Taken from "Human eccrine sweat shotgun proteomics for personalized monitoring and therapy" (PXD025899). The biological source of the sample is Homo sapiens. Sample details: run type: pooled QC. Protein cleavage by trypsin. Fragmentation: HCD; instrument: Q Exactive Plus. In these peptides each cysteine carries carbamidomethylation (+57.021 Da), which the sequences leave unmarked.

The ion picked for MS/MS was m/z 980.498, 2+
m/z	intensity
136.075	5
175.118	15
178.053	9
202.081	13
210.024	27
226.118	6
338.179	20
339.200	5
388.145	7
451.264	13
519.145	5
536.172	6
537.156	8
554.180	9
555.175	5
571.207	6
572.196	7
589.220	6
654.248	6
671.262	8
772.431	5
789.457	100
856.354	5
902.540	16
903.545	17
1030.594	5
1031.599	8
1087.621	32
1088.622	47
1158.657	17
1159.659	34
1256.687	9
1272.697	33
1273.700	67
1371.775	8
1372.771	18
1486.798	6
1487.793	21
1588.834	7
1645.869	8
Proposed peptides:
- SNNGTDVNAGQIPQLLYR [high, 99%]
Formula: C83H134N26O29; Matched intensity: 54%; Backbone bonds with an ion: 12 of 17; Source protein: E3 ubiquitin-protein ligase MYCBP2 (MYCBP2, O75592); Residues: 1368-1385; Taxon: Homo sapiens; Observed mass: 1958.981 Da
Ions assigned:
| m/z | ion |
|---|---|
| 136.075 | immonium Y |
| 175.118 | y(1)+ |
| 202.081 | b(2)+ |
| 226.118 | internal PQ |
| 338.179 | y(2)+ |
| 339.200 | internal QIP |
| 388.145 | internal NGTD |
| 451.264 | y(3)+ |
| 571.207 | b(6)-H2O+ |
| 572.196 | b(6)-NH3+ |
| 589.220 | b(6)+ |
| 671.262 | b(7)-NH3+ |
| 772.431 | y(6)-NH3+ |
| 789.457 | y(6)+ |
| 902.540 | y(7)+ |
| 903.545 | y(7)+ isotope |
| 1030.594 | y(8)+ |
| 1087.621 | y(9)+ |
| 1158.657 | y(10)+ |
| 1272.697 | y(11)+ |
| 1371.775 | y(12)+ |
| 1486.798 | y(13)+ |